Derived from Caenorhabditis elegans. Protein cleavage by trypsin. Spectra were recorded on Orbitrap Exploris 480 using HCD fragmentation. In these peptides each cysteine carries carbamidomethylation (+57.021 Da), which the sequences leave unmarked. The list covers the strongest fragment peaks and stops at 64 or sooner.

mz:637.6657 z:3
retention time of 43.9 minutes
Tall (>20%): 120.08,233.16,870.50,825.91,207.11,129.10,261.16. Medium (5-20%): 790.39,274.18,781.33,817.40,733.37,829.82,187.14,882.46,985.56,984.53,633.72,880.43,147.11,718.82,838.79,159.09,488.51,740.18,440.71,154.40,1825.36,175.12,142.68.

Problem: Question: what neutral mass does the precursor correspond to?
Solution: Taking the proton mass 1.00728 off the m/z and then multiplying by 3 gives 1909.975 Da.

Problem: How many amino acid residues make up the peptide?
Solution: A total of 17 residues.

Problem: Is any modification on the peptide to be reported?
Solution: No modification to report.

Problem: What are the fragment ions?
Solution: 120.08 imm F; 233.16 a2; 870.50 y8; 825.91 y15++; 261.16 b2; 790.39 b7; 274.18 y2; 817.40 y15-NH3++; 733.37 y13++; 882.46 y16++; 984.53 y9; 159.09 imm W; 175.12 y1

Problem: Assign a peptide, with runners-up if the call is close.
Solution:
1) FLANSWAHNPSAIVEVR (confidence 0.99)

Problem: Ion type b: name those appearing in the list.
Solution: b2 and b7.

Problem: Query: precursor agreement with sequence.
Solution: Calc. m/z 637.6672, error -2.4 ppm.

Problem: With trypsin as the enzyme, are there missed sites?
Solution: Missed sites: 0.